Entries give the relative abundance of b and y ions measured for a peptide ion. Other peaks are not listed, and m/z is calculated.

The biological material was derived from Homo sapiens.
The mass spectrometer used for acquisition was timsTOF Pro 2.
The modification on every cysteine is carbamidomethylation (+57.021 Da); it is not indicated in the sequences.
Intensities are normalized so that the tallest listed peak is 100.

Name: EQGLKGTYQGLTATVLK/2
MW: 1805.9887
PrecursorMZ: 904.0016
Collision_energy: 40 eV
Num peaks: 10
315.13 81 b3
428.21 100 b4
460.31 76 y4
556.31 97 b5
632.40 38 y6
714.38 63 b7
802.50 35 y8
877.44 16 b8
930.56 90 y9
1251.69 36 y12

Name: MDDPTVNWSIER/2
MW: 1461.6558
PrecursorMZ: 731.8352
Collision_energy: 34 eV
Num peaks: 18
247.07 26 b2
304.16 17 y2
362.10 100 b3
417.25 51 y3
459.15 34 b4
504.28 73 y4
560.20 48 b5
659.27 59 b6
690.36 38 y5
773.31 32 b7
804.40 85 y6
903.47 32 y7
959.39 18 b8
1004.52 20 y8
1101.57 39 y9
1159.51 3 b10
1216.60 22 y10
1331.62 20 y11

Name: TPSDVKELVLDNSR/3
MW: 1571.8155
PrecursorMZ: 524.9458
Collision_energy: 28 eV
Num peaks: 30
302.66 11 y5^2+
352.19 15 y6^2+
376.19 20 y3
379.19 7 b7^2+
401.17 14 b4
435.73 11 b8^2+
473.25 12 y8^2+
485.27 11 b9^2+
491.22 35 y4
500.24 10 b5
537.30 11 y9^2+
541.81 13 b10^2+
586.84 10 y10^2+
599.32 10 b11^2+
604.30 100 y5
628.33 14 b6
644.35 12 y11^2+
656.34 8 b12^2+
687.86 27 y12^2+
703.37 24 y6
736.39 25 y13^2+
757.37 9 b7
816.46 11 y7
870.46 10 b8
945.50 14 y8
969.53 14 b9
1073.59 8 y9
1172.66 2 y10
1287.69 6 y11
1374.72 5 y12

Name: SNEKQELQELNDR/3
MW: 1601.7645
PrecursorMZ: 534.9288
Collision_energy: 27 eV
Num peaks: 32
202.08 8 b2
230.11 6 b4^2+
259.14 4 y4^2+
290.15 8 y2
323.66 6 y5^2+
331.12 7 b3
358.66 7 b6^2+
387.69 9 y6^2+
404.19 44 y3
415.21 8 b7^2+
444.23 5 y7^2+
459.22 4 b4
479.24 19 b8^2+
508.75 6 y8^2+
517.27 69 y4
543.76 19 b9^2+
572.78 9 y9^2+
587.28 13 b5
636.83 17 y10^2+
646.32 100 y5
657.32 4 b11^2+
701.35 13 y11^2+
716.32 69 b6
758.37 6 y12^2+
774.37 79 y6
829.41 33 b7
887.46 11 y7
957.46 9 b8
1016.50 6 y8
1086.51 7 b9
1144.56 5 y9
1272.65 2 y10